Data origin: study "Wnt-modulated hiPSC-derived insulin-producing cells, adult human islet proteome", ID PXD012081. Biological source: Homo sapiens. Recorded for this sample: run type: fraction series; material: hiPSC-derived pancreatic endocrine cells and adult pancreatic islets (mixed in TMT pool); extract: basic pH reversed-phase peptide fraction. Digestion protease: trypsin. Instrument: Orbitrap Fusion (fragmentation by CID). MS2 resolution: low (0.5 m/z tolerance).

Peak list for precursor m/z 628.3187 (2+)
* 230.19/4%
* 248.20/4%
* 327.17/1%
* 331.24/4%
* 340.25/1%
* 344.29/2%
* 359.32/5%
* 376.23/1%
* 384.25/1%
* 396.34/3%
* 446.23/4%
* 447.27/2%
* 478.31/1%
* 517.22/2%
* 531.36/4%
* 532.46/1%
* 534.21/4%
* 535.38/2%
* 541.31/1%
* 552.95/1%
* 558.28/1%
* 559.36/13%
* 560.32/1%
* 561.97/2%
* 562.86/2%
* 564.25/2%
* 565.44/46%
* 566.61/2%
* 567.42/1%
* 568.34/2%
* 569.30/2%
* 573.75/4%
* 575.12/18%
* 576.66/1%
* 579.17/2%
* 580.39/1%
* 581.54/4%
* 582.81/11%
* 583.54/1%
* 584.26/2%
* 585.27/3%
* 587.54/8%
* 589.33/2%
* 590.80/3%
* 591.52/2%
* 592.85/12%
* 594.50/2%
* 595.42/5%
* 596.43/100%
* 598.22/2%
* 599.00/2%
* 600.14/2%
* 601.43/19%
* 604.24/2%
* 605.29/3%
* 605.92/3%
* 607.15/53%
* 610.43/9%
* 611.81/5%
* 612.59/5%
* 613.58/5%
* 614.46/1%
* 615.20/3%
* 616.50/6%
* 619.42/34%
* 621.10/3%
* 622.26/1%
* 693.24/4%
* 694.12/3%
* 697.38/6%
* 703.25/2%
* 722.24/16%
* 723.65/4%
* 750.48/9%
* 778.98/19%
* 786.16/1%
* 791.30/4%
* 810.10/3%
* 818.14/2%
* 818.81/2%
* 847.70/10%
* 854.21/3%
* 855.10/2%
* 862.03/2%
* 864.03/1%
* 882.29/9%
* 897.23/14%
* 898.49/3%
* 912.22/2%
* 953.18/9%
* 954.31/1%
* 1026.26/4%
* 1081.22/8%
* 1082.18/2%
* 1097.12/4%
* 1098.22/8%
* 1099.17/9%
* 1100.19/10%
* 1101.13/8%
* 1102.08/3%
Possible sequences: {"(tmt)-ESLYC(cam)AQR": "high"}
Modifications: a TMT 6/10/11-plex tag on the N-terminus and carbamidomethylation on C5; Monoisotopic mass: 1254.6230 Da; Matched intensity: 18%; Bond coverage: 7 of 7; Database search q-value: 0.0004; Protein match: Sterol regulatory element-binding protein 2 (SREBF2, Q12772); Species: Homo sapiens; Neutral mass: 1254.623 Da; Stretches of unproven order: none
Peak identities: b(2) 446.23; b(2) isotope 447.27; y(4) 534.21; b(3) 559.36; b(3) isotope 560.32; p-H2O(2+) 619.42; b(4) 722.24; b(5) 882.29; y(7) 897.23; b(6) 953.18; b(6) isotope 954.31; b(7) 1081.22; b(7) isotope 1082.18